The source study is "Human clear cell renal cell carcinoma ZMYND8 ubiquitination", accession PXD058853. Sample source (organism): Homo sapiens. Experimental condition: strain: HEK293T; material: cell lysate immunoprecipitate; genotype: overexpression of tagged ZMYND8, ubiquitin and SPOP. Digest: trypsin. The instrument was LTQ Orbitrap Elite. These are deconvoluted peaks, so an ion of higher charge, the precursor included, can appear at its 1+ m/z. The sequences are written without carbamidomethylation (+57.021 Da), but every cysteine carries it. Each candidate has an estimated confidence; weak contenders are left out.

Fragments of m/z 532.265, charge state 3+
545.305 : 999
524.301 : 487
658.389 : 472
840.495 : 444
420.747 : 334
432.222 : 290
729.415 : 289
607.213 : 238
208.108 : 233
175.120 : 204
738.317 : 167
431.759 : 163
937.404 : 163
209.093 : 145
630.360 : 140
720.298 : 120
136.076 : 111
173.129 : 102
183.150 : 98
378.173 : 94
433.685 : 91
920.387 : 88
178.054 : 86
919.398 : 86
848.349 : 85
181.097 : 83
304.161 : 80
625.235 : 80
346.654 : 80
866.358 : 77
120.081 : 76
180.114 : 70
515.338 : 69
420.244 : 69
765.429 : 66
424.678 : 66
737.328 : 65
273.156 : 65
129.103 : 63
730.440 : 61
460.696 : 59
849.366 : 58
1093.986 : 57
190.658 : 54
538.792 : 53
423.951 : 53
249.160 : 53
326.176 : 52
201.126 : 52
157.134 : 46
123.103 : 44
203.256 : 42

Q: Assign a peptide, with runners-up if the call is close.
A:
  EQDHDLQAILQER	confident, 99%

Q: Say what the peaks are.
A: y1 175.120 | y4++ 273.156 | y2 304.161 | y7-H2O++ 420.244 | b7-H2O++ 424.678 | y3 432.222 | b7++ 433.685 | b8-NH3++ 460.696 | y4 545.305 | b5-H2O 607.213 | y5 658.389 | b6-H2O 720.298 | b7-H2O 848.349 | b7 866.358 | b8-H2O 919.398 | b8 937.404

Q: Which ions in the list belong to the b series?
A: b7 and b8.

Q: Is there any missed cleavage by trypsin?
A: The peptide contains none.

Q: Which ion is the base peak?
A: m/z 545.305: y4, the last 4 residues (LQER), charge 1+.

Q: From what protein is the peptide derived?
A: ATP-dependent RNA helicase A (DHX9, Q08211), residues 373 to 385.